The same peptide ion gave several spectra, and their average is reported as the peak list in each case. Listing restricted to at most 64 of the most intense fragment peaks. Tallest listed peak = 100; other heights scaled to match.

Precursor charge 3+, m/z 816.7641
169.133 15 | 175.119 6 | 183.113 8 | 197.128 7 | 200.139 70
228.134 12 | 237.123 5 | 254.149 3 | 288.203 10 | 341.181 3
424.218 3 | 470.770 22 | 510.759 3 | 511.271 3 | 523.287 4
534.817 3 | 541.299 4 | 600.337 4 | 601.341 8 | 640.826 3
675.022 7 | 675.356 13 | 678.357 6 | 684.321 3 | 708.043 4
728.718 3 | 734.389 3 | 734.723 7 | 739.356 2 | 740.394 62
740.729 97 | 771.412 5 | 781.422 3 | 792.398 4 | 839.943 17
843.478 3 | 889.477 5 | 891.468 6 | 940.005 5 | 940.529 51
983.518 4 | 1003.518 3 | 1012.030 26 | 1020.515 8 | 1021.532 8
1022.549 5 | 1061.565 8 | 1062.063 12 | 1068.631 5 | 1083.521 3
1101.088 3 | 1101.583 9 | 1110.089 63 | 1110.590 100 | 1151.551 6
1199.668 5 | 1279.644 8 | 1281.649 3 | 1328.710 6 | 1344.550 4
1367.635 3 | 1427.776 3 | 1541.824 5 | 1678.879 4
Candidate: NIPVGSTVHNVEM(ox)K(carb)PGKGGQLAR
Match confidence: doubtful, 30%
Next best: NIPVGSTVHNVEM(ox)KPGK(carb)GGQLAR (doubtful, 20%); (carb)-NIPVGSTVHNVEM(ox)KPGKGGQLAR (doubtful, 10%)
Explained peaks, taking the likeliest candidate: 175.119 = y1 +R; 601.341 = y6; 228.134 = b2 +NI; 1101.583 = b11-NH3; 200.139 = a2

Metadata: The sample originates from Escherichia coli. MS/MS fragmentation: HCD.